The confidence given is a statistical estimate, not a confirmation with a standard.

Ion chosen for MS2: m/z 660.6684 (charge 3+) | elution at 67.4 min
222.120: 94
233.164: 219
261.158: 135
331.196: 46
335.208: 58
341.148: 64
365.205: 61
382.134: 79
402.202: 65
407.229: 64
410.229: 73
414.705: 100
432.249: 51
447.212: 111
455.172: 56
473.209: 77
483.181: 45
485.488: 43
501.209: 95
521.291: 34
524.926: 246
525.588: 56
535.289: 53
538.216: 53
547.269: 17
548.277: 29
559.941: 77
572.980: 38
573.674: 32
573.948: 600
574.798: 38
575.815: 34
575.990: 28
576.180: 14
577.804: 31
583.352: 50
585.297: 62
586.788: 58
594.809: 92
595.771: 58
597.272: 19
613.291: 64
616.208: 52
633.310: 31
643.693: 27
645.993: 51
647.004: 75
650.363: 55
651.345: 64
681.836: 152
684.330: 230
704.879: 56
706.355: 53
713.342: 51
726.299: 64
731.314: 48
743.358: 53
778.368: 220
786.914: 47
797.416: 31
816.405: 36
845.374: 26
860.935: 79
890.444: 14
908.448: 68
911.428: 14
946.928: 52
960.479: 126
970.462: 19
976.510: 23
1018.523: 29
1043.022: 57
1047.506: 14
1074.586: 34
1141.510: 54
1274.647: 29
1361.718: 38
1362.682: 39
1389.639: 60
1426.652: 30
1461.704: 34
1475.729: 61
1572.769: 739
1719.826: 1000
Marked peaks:
- a2, 233.16
- b2, 261.16
- y3, 331.20
- y4, 432.25
- y14+++, 524.93
- y5, 547.27
- y15+++, 573.95
- y10-H2O++, 585.30
- int(PNSSNI), 613.29
- y6, 684.33
- b6, 706.36
- y14-NH3++, 778.37
- y7, 797.42
- b14-H2O++, 816.41
- b16-H2O++, 908.45
- y8, 960.48
- y11, 1274.65
- y13, 1475.73
- y14, 1572.77
- y15, 1719.83
Peptide matches:
  FLFPNSSNIYLHDTPSK	very strong
Modified residues: none | Formula: C92H134N22O27 | Theoretical neutral mass: 1978.9789 Da | Mass error: +2.3 ppm | Backbone bonds with an ion: 10 of 16 | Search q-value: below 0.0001 | Residues whose order the peaks leave open: F1-L2, N5-S6, S7-I9, P15-K17

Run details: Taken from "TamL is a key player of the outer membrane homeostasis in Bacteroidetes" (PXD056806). The sample was taken from Flavobacterium johnsoniae. Sample conditions: medium: CYE medium. The digest was prepared with trypsin. The experiment used timsTOF Pro as its mass spectrometer.